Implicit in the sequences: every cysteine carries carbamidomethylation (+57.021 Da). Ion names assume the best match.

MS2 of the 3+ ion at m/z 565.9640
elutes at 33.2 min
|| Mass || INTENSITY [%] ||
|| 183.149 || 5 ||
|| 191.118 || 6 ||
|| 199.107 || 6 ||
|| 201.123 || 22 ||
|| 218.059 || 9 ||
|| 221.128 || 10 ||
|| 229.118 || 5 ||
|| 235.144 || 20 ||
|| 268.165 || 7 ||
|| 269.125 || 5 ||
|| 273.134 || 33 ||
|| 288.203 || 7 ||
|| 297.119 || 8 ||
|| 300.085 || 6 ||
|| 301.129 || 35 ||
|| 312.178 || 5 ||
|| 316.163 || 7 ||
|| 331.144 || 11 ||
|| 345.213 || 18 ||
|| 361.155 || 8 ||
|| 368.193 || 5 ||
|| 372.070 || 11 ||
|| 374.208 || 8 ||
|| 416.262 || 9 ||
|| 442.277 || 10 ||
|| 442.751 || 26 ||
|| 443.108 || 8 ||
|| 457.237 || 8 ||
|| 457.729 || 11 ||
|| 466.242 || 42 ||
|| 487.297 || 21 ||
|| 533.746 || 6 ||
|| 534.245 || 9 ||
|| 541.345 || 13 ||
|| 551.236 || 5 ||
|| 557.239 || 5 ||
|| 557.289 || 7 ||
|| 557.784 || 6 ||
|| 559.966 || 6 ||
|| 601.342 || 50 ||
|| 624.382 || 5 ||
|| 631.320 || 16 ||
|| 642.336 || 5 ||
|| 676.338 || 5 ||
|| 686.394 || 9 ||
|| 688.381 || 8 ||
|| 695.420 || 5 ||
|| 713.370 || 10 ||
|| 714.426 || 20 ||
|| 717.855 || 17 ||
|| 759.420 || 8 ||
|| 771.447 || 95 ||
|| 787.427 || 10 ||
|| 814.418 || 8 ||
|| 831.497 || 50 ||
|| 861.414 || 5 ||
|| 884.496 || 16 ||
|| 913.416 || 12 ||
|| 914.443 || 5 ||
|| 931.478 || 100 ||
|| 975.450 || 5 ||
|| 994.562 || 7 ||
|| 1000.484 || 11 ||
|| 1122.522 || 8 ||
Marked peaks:
312.18	y(2)
713.37	y(6)
814.42	y(7)
1000.48	y(9)
557.29	y(10) 2+
642.34	y(12) 2+
297.12	b(4)-NH3
559.97	precursor-H2O 3+
Best candidate: QGGAVGILDATNSTVHR (high, 90%)
Calculated mass: 1694.8700 Da | Mass error: +0.1 ppm | Bonds covered: 6 of 16 | Protein match: 6-phosphofructo-2-kinase 1-like protein (CTHT_0008350, G0S011) | Precursor neutral mass: 1694.870 Da
Probable second peptide in the scan: SLCGLNAQLR [z=2] - b(2) 201.12, y(2) 288.20, b(3) 361.16, y(3) 416.26, y(4) 487.30, y(5) 601.34, y(6) 714.43, y(7) 771.45, y(8) 931.48

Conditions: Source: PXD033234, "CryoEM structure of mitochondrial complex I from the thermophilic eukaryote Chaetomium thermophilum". The specimen is from Thermochaetoides thermophila. Experimental condition: material: purified mitochondrial complex I. Proteins were subjected to digestion with trypsin. Measured on Orbitrap Fusion Lumos (HCD).